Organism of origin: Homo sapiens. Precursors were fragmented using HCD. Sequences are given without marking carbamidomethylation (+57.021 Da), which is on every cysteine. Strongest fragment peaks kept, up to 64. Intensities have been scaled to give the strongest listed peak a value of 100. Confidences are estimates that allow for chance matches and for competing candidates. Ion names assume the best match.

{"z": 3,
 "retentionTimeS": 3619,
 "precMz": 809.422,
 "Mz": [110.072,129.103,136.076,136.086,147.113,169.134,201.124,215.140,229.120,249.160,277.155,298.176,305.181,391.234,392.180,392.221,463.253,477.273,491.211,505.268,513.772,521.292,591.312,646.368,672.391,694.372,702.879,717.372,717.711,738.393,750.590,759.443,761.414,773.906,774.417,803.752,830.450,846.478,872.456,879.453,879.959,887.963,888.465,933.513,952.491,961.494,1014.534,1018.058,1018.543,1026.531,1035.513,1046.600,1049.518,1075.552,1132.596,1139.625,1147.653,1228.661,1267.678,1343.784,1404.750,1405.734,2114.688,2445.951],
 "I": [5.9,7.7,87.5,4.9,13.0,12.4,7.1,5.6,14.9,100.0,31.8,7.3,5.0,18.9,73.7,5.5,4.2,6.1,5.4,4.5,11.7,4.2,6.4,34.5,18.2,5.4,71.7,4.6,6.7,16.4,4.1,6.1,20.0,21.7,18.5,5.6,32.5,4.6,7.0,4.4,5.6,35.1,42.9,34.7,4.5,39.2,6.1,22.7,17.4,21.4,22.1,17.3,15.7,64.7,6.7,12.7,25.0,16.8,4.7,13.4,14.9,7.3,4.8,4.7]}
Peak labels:
| m/z | ion |
|---|---|
| 147.11 | y1 |
| 305.18 | y3 |
| 392.22 | y4 |
| 463.25 | y5 |
| 591.31 | y6 |
| 761.41 | y8 |
| 1026.53 | y10 |
| 513.77 | y10²⁺ |
| 1139.63 | y11 |
| 1267.68 | y12 |
| 1404.75 | y13 |
| 702.88 | y13²⁺ |
| 738.39 | y14²⁺ |
| 773.91 | y15²⁺ |
| 830.45 | y16²⁺ |
| 887.96 | y17²⁺ |
| 961.49 | y18²⁺ |
| 1018.06 | y19²⁺ |
| 1075.55 | y20²⁺ |
| 717.37 | y20³⁺ |
| 277.16 | b2 |
| 392.18 | b3 |
| 505.27 | b4 |
| 129.10 | y1-H2O |
| 201.12 | y2-NH3 |
| 872.46 | y9-NH3 |
| 879.45 | y17-NH3²⁺ |
| 952.49 | y18-H2O²⁺ |
| 249.16 | a2 |
| 477.27 | a4 |
| 803.75 | precursor-NH3³⁺ |
| 229.12 | int(LD) |
| 491.21 | int(DLFD) |
| 110.07 | imm. H |
| 136.08 | imm. Y |
| 717.71 | y20³⁺ isotope |
| 879.96 | y17-NH3²⁺ isotope |
| 888.47 | y17²⁺ isotope |
Proposed peptide: YLDLFDLAAHQIHQGLQASSAK (prob. 0.99)
Theoretical neutral mass: 2425.2390 Da; Explained intensity: 72%; Cleavages seen: 17 of 21; Protein: Carbohydrate sulfotransferase 15 (CHST15, Q7LFX5); Organism: Homo sapiens; Measured neutral mass: 2425.244 Da